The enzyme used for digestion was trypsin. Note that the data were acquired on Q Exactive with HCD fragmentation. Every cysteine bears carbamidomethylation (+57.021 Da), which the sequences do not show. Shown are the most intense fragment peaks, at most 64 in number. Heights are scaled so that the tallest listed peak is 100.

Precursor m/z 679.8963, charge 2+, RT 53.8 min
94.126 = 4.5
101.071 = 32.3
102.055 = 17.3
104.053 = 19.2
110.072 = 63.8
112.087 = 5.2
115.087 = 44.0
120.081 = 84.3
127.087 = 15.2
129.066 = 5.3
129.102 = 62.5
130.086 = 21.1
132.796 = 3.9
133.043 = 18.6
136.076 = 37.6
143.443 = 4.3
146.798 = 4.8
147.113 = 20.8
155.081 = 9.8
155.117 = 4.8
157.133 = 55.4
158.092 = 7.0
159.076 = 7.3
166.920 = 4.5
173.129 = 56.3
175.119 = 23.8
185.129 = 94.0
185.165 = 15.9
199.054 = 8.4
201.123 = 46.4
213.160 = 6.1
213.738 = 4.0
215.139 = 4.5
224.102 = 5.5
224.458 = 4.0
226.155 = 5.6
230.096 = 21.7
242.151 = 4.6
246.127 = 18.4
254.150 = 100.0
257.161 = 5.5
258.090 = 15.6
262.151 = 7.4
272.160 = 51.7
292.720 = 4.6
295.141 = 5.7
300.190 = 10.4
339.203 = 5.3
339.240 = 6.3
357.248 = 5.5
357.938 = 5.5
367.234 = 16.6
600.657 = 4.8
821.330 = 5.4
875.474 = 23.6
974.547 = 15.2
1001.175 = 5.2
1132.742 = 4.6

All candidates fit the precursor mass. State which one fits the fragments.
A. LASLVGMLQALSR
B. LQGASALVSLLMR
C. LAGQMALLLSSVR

A - LASLVGMLQALSR.

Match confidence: near certain, 99%
Fragment assignments:
imm Q: 101.071
imm M: 104.053
imm R-NH3: 112.087
a2: 157.133
y1-NH3: 158.092
y1: 175.119
b2: 185.129
b3-H2O: 254.150
y2: 262.151
b3: 272.160
int. SLV: 300.190
b4-H2O: 367.234
y8: 875.474
y9: 974.547